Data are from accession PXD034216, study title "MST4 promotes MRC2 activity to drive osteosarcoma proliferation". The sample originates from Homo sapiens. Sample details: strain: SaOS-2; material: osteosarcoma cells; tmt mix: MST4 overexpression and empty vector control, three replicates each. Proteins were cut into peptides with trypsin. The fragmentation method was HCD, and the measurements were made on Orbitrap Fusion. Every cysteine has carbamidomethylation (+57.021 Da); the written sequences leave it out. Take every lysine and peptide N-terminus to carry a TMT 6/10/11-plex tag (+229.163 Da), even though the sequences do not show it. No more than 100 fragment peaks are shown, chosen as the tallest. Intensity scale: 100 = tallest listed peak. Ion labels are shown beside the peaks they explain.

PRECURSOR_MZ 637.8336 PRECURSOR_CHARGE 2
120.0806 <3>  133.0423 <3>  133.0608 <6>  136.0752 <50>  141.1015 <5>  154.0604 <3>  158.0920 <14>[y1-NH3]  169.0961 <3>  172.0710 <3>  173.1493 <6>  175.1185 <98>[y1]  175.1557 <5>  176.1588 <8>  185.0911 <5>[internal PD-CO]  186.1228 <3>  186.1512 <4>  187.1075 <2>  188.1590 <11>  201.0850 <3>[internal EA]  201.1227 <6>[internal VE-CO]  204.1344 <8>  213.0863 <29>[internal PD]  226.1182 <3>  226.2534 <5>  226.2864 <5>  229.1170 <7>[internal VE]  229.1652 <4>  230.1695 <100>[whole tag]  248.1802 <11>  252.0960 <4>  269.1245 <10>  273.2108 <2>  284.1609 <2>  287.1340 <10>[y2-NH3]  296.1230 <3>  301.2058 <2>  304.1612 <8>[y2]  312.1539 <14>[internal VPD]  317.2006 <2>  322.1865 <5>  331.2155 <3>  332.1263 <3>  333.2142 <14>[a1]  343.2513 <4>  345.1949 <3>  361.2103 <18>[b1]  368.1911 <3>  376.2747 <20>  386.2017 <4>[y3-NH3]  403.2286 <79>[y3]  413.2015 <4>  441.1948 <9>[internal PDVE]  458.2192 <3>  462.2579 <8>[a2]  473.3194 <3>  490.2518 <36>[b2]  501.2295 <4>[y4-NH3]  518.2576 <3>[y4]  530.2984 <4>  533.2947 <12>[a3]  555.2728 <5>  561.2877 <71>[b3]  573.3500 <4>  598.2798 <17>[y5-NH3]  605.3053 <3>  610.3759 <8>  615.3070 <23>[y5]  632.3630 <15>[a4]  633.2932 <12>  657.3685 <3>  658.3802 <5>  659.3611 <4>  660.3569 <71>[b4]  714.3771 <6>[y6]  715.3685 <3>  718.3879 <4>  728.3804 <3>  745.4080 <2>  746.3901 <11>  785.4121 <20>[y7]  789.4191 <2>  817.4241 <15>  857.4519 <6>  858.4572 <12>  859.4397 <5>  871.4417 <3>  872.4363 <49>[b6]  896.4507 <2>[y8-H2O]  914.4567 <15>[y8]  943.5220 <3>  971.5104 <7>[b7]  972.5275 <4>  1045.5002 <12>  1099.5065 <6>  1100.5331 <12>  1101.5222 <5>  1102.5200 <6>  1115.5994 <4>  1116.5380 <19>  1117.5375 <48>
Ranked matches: {"MEAVPDVER": 0.99}
Elemental formula: C51[13C]4H92N13[15N]O18S
Mass error: -1.0 ppm
Matched intensity: 63%
Bond coverage: 8 of 8
Protein's organism: Homo sapiens
Measured neutral mass: 1273.653 Da